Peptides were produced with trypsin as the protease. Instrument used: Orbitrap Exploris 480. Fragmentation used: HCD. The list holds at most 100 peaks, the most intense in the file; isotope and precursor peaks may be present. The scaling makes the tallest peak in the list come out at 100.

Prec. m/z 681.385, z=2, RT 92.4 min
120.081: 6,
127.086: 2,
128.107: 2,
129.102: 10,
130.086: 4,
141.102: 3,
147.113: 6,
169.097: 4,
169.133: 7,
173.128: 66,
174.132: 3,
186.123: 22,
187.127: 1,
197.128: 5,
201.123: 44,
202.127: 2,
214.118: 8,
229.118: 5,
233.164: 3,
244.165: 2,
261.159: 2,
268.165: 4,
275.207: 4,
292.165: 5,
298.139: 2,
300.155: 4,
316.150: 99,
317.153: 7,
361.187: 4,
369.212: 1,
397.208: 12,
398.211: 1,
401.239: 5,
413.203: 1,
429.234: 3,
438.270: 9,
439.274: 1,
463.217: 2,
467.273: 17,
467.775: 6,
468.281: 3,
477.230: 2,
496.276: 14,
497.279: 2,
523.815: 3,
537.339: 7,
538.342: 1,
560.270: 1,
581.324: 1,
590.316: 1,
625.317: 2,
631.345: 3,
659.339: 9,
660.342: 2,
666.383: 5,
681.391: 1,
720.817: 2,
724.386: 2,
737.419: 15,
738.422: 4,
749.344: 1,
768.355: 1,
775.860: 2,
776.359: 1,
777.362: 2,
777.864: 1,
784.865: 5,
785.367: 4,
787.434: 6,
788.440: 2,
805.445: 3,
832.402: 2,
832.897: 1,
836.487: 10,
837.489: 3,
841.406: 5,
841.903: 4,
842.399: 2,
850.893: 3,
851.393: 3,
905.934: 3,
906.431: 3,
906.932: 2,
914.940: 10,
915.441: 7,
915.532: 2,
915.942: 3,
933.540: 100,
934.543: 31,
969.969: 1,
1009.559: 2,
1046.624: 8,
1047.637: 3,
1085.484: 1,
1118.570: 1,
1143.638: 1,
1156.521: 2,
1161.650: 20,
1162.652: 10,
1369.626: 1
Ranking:
1. SLDLPVAEVYKK, 0.99
PTMs: none
Elemental formula: C63H104N14O19
Theoretical neutral mass: 1360.7602 Da
Share of listed intensity explained: 78%
Precursor neutral mass: 1360.755 Da
Peptide ends: one end was not made by the enzyme
Residues whose order the peaks leave open: S1-L2
Fragment assignments: 933.540 is y8; 316.150 is b3; 173.128 is a2; 201.123 is b2; 934.543 is y8 isotope; 1161.650 is y10; 467.273 is y8^2; 737.419 is y6; 496.276 is PVAEV internal; 397.208 is PVAE internal; 836.487 is y7; 1162.652 is y10 isotope; 129.102 is y1-18; 659.339 is PVAEVY internal; 438.270 is y3; 1046.624 is y9; 317.153 is b3 isotope; 169.133 is PV-28 internal; 537.339 is y4; 147.113 is y1; 467.775 is y8^2 isotope; 229.118 is LD internal; 666.383 is y5; 401.239 is a4; 292.165 is YK internal; 197.128 is PV internal; 275.207 is y2; 300.155 is VAE internal; 268.165 is PVA internal; 130.086 is y1-17; 738.422 is y6 isotope; 523.815 is y9^2; 429.234 is b4; 174.132 is a2 isotope; 837.489 is y7 isotope; 298.139 is b3-18; 497.279 is PVAEV internal isotope; 660.342 is PVAEVY internal isotope; 915.532 is y8-18; 202.127 is b2 isotope; 463.217 is AEVY internal; 369.212 is y6^2; 439.274 is y3 isotope; 681.391 is precursor^2; 538.342 is y4 isotope; 1143.638 is y10-18; 398.211 is PVAE internal isotope; 581.324 is y10^2